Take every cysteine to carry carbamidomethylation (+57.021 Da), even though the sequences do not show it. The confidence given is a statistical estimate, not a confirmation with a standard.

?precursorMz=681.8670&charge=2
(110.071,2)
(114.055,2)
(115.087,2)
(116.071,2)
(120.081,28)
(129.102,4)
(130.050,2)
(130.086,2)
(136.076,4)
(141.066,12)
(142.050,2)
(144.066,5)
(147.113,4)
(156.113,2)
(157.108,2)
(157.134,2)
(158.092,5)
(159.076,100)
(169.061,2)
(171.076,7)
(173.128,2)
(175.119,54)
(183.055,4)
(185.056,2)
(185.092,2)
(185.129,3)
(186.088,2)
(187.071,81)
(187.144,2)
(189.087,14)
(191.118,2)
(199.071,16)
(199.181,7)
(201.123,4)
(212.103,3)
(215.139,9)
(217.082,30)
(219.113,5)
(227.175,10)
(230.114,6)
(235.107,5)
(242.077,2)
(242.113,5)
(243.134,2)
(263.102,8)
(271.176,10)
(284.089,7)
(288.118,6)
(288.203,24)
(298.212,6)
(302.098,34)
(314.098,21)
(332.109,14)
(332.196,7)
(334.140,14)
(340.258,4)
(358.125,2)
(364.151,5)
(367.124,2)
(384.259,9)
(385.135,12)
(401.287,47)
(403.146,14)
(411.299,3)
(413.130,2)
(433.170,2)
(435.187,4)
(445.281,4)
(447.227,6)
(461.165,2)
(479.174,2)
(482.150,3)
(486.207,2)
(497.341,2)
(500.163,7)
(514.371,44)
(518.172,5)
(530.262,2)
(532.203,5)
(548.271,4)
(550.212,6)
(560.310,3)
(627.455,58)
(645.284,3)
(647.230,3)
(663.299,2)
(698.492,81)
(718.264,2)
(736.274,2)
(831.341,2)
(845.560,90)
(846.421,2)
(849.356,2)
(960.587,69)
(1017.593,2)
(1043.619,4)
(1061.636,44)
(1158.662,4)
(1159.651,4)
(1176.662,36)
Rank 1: DADTDFALILLR, probability 0.99
PTMs: none
Monoisotopic mass: 1361.7191 Da
Matched intensity: 88%
Backbone bonds with an ion: 10 of 11
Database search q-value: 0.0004
Stretches of unproven order: D1-A2
Peak annotations:
ion	m/z
y1	175.12
y2	288.20
y3	401.29
y4	514.37
y5	627.46
y6	698.49
y7	845.56
y8	960.59
y9	1061.64
y10	1176.66
b2	187.07
b3	302.10
b4	403.15
b5	518.17
b7	736.27
b8	849.36
y1-H2O	157.11
y1-NH3	158.09
y2-NH3	271.18
y3-NH3	384.26
y4-NH3	497.34
y9-H2O	1043.62
b2-H2O	169.06
b3-H2O	284.09
b4-H2O	385.14
b5-H2O	500.16
b6-H2O	647.23
b7-H2O	718.26
a2	159.08
internal AL-CO	157.13
internal AL	185.13
internal DT-CO	189.09
internal FA-CO	191.12
internal DT-H2O	199.07
internal LI-CO	199.18
internal DT	217.08
internal FA	219.11
internal LI	227.18
internal DF-CO	235.11
internal DF	263.10
internal ADT	288.12
internal ALI	298.21
internal DTD-H2O	314.10
internal DTD	332.11
internal FAL	332.20
internal DFA	334.14
internal LIL	340.26
internal TDF	364.15
internal ALIL	411.30
internal TDFA	435.19
internal FALI	445.28
internal DFAL	447.23
internal DTDF	479.17
imm. F	120.08

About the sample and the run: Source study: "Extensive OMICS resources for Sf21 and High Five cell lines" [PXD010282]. The study covers Spodoptera frugiperda and Trichoplusia ni. Recorded for this sample: strain: Sf21; material: cells; extract: tryptic peptides, high pH reversed-phase prefractionated; method: MaxQuant Andromeda peak list, HCD FTMS. Peptides were generated by digestion with trypsin. Charge deconvolution was applied to those fragments whose charge was readable.